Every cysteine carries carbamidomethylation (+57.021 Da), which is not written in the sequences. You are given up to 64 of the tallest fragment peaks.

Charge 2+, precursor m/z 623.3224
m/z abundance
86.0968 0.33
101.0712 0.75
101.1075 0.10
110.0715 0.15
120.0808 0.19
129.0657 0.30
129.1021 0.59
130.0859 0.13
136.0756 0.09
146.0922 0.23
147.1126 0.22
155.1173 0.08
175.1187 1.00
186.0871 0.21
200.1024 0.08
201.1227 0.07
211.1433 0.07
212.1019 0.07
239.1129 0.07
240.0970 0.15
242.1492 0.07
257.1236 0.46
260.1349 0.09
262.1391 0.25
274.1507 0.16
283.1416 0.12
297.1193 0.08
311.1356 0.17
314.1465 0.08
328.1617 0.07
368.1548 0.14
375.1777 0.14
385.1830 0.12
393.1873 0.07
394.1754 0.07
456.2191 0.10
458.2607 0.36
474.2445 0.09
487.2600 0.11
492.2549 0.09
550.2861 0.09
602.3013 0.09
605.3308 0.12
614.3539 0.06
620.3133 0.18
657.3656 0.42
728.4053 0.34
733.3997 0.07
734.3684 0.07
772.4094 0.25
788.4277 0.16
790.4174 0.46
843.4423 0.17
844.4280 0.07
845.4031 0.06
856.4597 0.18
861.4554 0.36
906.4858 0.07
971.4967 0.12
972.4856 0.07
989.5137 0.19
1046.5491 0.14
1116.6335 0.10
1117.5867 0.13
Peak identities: 175.1187 y_1 +R, 393.1873 y_2 +W(diox), 492.2549 y_3 +V, 620.3133 y_4 +Q, 733.3997 y_5 +L, 790.4174 y_6 +G, 861.4554 y_7 +A, 989.5137 y_8 +Q, 129.0657 b_2 +AG, 257.1236 b_3 +Q, 385.1830 b_4 +Q, 456.2191 b_5 +A, 375.1777 y_2-H2O, 474.2445 y_3-H2O, 602.3013 y_4-H2O, 844.4280 y_7-NH3, 972.4856 y_8-NH3, 239.1129 b_3-H2O, 240.0970 b_3-NH3, 368.1548 b_4-NH3, 101.0712 a_2, 186.0871 GQ internal, 200.1024 QA internal, 242.1492 LQ internal, 314.1465 GQQ internal, 328.1617 QQA internal, 86.0968 L/I immonium
Potential peptides:
- AGQQAGLQVW(diox)R: strong, 90%
PTMs: dioxidation on W10 | Molecular formula: C53H84N18O17 | Calculated monoisotopic mass: 1244.6262 Da | Precursor mass error: +3.3 ppm | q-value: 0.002 | Order taken from the database: A1-G2

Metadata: The sample is from Mus musculus. Anti-Anks3 immunoprecipitation with Protein G magnetic beads; SDS-PAGE, 75 kDa band excised, in-gel reduction, alkylation and trypsin digestion; nanoACQUITY C18 nanoLC, Orbitrap HCD MS/MS, label-free quantitation, triplicate injections. Conditions of this sample: strain: Pkd1 flox/flox; Pax8rtTA; TetOCre; material: primary kidney cell culture; extract: anti-Anks3 immunoprecipitate, 75 kDa gel band. The peptides come from proteins digested with trypsin. Mass spectrometer: Q Exactive Plus.